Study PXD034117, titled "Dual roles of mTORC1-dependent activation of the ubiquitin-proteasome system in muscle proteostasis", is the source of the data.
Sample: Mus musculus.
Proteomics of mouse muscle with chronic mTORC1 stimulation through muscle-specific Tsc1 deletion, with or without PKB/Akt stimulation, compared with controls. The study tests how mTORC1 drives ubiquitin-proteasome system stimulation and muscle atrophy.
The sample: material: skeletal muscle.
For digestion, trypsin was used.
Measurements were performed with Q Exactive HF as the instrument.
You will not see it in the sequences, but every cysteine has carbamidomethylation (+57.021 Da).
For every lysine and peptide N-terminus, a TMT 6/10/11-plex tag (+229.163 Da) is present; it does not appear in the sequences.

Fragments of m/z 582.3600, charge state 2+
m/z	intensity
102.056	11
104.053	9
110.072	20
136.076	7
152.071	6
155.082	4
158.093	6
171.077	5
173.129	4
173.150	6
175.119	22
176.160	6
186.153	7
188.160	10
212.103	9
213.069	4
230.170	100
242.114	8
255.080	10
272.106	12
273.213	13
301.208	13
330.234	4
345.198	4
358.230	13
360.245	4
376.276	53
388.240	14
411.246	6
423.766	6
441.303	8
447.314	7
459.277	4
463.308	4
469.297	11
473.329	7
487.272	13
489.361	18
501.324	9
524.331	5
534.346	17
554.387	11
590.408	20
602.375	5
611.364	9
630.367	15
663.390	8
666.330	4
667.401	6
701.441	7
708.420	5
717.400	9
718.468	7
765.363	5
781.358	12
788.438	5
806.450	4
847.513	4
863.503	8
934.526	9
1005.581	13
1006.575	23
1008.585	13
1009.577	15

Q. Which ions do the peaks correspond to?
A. 102.056: imm E, 230.170: intact tag, 273.213: a1, 301.208: b1, 360.245: a2, 376.276: y1, 388.240: b2, 447.314: y2, 473.329: a3, 501.324: b3, 534.346: y3, 602.375: a4, 630.367: b4, 663.390: y4, 717.400: b5, 788.438: b6, 863.503: y6

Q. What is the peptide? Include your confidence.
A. ASLESAK
Probability: 0.99
Lower-ranked matches: none
Apparently also in the isolation window: QEYDESGPSIVHR, 3+, precursor 582.63. Ions: 175.119: y1, 411.246: y3, 487.272: b2, 524.331: y4, 611.364: y5, 708.420: y6, 765.363: b4